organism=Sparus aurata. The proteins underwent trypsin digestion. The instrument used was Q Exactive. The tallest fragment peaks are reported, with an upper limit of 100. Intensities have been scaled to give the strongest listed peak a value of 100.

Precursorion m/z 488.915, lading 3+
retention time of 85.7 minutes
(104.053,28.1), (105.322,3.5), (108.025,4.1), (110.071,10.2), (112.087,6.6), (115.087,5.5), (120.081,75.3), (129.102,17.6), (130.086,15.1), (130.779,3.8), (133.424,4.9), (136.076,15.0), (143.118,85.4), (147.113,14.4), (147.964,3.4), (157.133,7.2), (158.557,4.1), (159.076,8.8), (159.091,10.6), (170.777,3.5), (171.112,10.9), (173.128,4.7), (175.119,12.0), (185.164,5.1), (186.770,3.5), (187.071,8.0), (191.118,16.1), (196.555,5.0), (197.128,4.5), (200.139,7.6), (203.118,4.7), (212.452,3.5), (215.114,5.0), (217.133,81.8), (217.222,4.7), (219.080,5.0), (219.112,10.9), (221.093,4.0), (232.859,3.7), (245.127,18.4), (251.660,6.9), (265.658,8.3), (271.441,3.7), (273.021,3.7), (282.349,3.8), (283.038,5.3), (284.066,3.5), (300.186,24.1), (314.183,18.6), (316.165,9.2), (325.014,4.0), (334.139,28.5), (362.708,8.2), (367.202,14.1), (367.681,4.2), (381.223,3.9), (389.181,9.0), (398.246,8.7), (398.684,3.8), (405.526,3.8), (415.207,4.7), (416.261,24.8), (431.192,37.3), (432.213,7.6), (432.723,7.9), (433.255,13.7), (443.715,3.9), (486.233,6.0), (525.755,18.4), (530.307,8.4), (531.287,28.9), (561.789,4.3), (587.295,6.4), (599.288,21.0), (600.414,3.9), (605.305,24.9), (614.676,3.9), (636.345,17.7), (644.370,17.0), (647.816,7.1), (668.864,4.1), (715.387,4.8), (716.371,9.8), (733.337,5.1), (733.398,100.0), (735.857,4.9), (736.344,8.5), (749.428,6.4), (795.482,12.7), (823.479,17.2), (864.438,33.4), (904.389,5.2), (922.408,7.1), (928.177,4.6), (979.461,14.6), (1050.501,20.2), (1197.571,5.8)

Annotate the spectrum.
104.05 imm. M | 112.09 imm. R-NH3 | 120.08 imm. F | 129.10 y1-H2O | 130.09 y1-NH3 | 143.12 a2 | 147.11 y1 | 159.08 int(AD-CO) | 171.11 b2 | 187.07 int(AD) | 191.12 int(FA-CO) | 217.13 int(PF-CO) | 219.11 int(FA) | 245.13 int(PF) | 316.17 int(PFA) | 334.14 int(FAD) | 367.20 y6^2 | 431.19 int(PFAD) | 432.21 y11^3 | 432.72 y7^2 | 525.76 y9^2 | 587.30 int(PGRFE) | 599.29 y10^2 | 636.35 y5 | 647.82 y11^2 | 715.39 y6-H2O | 716.37 y6-NH3 | 733.40 y6 | 864.44 y7 | 979.46 y8 | 1050.50 y9 | 1197.57 y10

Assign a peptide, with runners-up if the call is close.
GIPFADMPGRFEK (confidence 99%)